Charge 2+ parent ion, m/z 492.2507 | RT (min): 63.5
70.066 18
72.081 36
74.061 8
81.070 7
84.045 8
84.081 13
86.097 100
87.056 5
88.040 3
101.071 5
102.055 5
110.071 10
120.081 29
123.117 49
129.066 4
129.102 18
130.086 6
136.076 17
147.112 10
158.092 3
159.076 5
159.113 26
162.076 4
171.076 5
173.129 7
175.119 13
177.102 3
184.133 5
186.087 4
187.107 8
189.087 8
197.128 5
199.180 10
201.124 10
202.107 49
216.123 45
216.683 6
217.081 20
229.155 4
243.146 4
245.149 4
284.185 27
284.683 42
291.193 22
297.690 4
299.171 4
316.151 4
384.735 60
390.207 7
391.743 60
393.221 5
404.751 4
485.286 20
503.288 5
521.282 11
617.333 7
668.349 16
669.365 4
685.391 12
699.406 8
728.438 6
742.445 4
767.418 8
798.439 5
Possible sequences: {"TDVFQAFR": 0.80}
Fragment ions: [(72.081, "imm V"), (74.061, "a1"), (84.045, "imm Q-NH3"), (88.040, "imm D"), (101.071, "imm Q"), (120.081, "imm F"), (158.092, "y1-NH3"), (175.119, "y1"), (189.087, "a2"), (217.081, "b2"), (316.151, "b3"), (393.221, "y3"), (521.282, "y4"), (668.349, "y5"), (767.418, "y6")]

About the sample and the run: The protease used was trypsin. Run on Q Exactive HF-X, fragmented with HCD.